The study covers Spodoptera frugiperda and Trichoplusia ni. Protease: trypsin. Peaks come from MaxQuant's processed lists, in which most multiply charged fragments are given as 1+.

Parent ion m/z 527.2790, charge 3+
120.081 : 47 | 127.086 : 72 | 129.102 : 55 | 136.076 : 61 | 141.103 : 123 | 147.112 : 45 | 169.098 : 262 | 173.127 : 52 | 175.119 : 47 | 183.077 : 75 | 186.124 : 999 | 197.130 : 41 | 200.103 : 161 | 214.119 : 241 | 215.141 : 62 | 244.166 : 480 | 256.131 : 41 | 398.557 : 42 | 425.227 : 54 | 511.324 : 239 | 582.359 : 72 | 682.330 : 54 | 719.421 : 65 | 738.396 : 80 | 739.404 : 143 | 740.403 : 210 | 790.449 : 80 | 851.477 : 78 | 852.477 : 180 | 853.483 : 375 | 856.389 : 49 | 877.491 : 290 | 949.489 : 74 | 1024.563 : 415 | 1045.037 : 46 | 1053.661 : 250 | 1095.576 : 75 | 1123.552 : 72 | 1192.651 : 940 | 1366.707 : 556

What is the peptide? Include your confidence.
NVSSPAFSAHAPGLPK - 99%

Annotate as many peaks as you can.
147.112 is y1 | 244.166 is y2 | 511.324 is y5 | 582.359 is y6 | 719.421 is y7 | 790.449 is y8 | 877.491 is y9 | 1024.563 is y10 | 1095.576 is y11 | 1192.651 is y12 | 1366.707 is y14 | 214.119 is b2 | 129.102 is y1-H2O | 186.124 is a2 | 141.103 is internal-PA-CO | 169.098 is internal-PA | 256.131 is internal-SPA | 120.081 is imm F

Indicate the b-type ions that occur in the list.
b2.